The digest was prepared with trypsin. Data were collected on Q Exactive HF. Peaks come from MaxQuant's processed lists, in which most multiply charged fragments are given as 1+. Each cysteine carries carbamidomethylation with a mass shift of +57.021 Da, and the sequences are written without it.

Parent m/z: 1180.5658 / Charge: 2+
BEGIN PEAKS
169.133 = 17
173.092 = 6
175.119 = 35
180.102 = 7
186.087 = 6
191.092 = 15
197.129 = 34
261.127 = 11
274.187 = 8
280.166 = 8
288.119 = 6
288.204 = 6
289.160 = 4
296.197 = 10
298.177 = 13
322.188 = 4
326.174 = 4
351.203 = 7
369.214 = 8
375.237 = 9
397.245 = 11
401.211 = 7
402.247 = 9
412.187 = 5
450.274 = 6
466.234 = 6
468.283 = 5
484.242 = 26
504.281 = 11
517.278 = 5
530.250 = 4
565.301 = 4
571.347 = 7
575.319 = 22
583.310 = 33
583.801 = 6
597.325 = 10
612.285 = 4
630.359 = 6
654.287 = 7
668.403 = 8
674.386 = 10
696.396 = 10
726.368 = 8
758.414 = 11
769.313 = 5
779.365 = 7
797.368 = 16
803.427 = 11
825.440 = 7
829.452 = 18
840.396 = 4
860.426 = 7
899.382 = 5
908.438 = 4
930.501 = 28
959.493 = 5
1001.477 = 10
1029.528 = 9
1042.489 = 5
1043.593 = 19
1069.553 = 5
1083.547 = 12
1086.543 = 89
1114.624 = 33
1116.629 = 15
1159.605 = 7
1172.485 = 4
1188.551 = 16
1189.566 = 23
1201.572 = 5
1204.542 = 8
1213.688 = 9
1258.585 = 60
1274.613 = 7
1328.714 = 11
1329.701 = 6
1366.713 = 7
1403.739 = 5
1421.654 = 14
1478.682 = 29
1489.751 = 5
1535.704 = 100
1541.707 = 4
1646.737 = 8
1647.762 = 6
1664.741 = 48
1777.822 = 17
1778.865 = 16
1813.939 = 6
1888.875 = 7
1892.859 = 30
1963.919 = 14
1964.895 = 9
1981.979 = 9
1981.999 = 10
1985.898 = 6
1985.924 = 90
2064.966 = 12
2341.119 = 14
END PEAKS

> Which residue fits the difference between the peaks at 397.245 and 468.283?
gap=71.038; residue=alanine (A); residue mass=71.037

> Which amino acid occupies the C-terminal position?
It is arginine (R).

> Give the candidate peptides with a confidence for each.
VPVTADIEGGYGDGPEEVAETVR - high

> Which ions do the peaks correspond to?
169.133 [a2], 173.092 [int TA], 175.119 [y1], 197.129 [b2], 274.187 [y2], 280.166 [int PVT-18], 288.119 [int TAD], 296.197 [b3], 298.177 [int PVT], 369.214 [int PVTA], 375.237 [y3], 397.245 [b4], 450.274 [b5-18], 468.283 [b5], 484.242 [int PVTAD], 504.281 [y4], 565.301 [b6-18], 575.319 [y5], 583.310 [b6], 597.325 [int PVTADI], 668.403 [a7], 674.386 [y6], 696.396 [b7], 803.427 [y7], 825.440 [b8], 1029.528 [y9], 1086.543 [y10], 1201.572 [y11], 1258.585 [y12], 1274.613 [b13], 1421.654 [y13], 1478.682 [y14], 1535.704 [y15], 1646.737 [y16-18], 1664.741 [y16], 1777.822 [y17], 1892.859 [y18], 1963.919 [y19], 1985.898 [b20], 2064.966 [y20]

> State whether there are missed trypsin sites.
No, none.